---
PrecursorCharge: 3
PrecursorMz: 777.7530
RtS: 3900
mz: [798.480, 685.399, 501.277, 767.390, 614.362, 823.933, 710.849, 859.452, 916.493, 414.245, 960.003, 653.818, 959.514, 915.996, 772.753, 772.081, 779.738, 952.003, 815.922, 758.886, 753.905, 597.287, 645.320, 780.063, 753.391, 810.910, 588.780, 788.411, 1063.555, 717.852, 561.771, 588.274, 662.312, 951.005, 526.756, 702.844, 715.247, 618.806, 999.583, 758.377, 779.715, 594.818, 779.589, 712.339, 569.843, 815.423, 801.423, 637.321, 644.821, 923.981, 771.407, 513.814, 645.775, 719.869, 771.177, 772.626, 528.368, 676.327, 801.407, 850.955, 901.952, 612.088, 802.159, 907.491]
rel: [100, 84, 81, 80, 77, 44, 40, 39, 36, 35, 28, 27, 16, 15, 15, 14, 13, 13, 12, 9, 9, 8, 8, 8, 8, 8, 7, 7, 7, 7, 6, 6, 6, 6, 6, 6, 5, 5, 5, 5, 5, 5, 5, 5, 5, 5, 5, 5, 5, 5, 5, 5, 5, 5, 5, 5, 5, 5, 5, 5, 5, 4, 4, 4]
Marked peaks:
mz,ion
414.245,y4+
501.277,y5+ +S
614.362,y6+ +L
685.399,y7+ +A
798.480,y8+ +L
569.843,y11++ +LNI
561.771,b12++
597.287,b13++ +A
653.818,b14++ +L
710.849,b15++ +N
767.390,b16++ +I
823.933,b17++ +L
859.452,b18++ +A
915.996,b19++ +L
959.514,b20++ +S
801.423,b9-CH4SO+
588.274,b13-H2O++
588.780,b13-NH3++
644.821,b14-H2O++
645.320,b14-NH3++
758.377,b16-H2O++
758.886,b16-NH3++
815.423,b17-NH3++
907.491,b19-NH3++
951.005,b20-NH3++
772.081,precursor-NH3+++
Interpretation: VKGFGGAM[Oxidation]TDAAALNILALSPAAR
ID confidence: probable, 90%
Also possible: -
Modified residues: oxidation on M8; Elemental formula: C102H171N29O31S; Calculated mass: 2330.2417 Da; Matched intensity: 71%; Bonds covered: 9 of 23; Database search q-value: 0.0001; Neutral mass: 2330.237 Da; Order not fixed by the main ion series: V1-A12, P21-R24

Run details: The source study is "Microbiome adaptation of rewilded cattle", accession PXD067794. Taxonomy: Bos taurus. Experimental condition: material: feces; setting: rewilded free-ranging herd, forest and coastal foraging; extract: microbial cell protein, in-gel tryptic digest. Enzyme used for proteolysis: trypsin. Acquisition instrument: timsTOF Pro.